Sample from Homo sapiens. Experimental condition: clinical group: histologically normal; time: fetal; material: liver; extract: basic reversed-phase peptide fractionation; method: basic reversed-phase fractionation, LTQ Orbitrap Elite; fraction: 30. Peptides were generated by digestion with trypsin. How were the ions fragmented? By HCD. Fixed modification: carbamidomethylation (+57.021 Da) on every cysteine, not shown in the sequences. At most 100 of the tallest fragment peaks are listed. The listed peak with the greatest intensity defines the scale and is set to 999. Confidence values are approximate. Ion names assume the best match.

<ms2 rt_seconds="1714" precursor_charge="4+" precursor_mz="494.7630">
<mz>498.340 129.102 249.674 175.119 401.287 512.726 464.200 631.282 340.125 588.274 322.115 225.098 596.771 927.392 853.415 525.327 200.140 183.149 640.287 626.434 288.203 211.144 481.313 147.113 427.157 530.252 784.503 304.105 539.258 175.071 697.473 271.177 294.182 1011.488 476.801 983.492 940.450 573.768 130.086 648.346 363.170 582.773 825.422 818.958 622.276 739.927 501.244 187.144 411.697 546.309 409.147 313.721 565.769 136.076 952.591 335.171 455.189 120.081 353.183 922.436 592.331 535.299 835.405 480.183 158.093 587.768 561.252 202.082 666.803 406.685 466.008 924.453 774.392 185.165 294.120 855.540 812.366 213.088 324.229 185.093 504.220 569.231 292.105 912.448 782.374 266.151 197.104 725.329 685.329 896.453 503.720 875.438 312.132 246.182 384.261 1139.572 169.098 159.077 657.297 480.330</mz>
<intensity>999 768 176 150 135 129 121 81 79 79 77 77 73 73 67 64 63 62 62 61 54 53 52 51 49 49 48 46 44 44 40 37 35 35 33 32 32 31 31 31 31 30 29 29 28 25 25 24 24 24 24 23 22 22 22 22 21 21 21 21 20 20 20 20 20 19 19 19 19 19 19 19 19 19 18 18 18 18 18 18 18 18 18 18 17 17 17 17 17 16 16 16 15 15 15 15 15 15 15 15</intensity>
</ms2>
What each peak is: {"175.12": "y1+ +R", "288.20": "y2+ +L", "401.29": "y3+ +L", "498.34": "y4+ +P", "249.67": "y4++", "626.43": "y5+ +K", "313.72": "y5++", "697.47": "y6+ +A", "784.50": "y7+ +S", "855.54": "y8+ +A", "952.59": "y9+ +P", "476.80": "y9++", "525.33": "y10++ +P", "739.93": "y14++", "818.96": "y16++ +SA", "546.31": "y16+++", "466.01": "y18++++ +SH", "340.13": "b3+ +N(+0.98)SH", "427.16": "b4+ +S", "569.23": "b6+ +AA", "812.37": "b8+ +SR", "406.69": "b8++", "927.39": "b9+ +D", "464.20": "b9++", "512.73": "b10++ +P", "561.25": "b11++ +P", "596.77": "b12++ +A", "640.29": "b13++ +S", "158.09": "y1-NH3+", "271.18": "y2-NH3+", "384.26": "y3-NH3+", "480.33": "y4-H2O+", "481.31": "y4-NH3+", "322.12": "b3-H2O+", "409.15": "b4-H2O+", "480.18": "b5-H2O+", "455.19": "b9-H2O++", "503.72": "b10-H2O++", "587.77": "b12-H2O++", "631.28": "b13-H2O++", "666.80": "b14-H2O++", "175.07": "a2+", "312.13": "a3+", "159.08": "int(SA)", "169.10": "int(PA)", "183.15": "int(PL-CO)", "185.09": "int(DP-CO)", "197.10": "int(SH-CO)", "200.14": "int(AK)", "211.14": "int(PL)", "213.09": "int(DP)", "225.10": "int(SH)", "266.15": "int(PPA)", "324.23": "int(PLL)", "353.18": "int(PPAS)", "504.22": "b10-H2O++ iso1"}
Peptide: N(+0.98)SHSAASRDPPASAKPLLR - 99%
Modified residues: deamidation on N1 | Intensity explained: 64% | From protein: Membrane progestin receptor epsilon (PAQR9, Q6ZVX9) | Residues: 28-46 | Taxon: Homo sapiens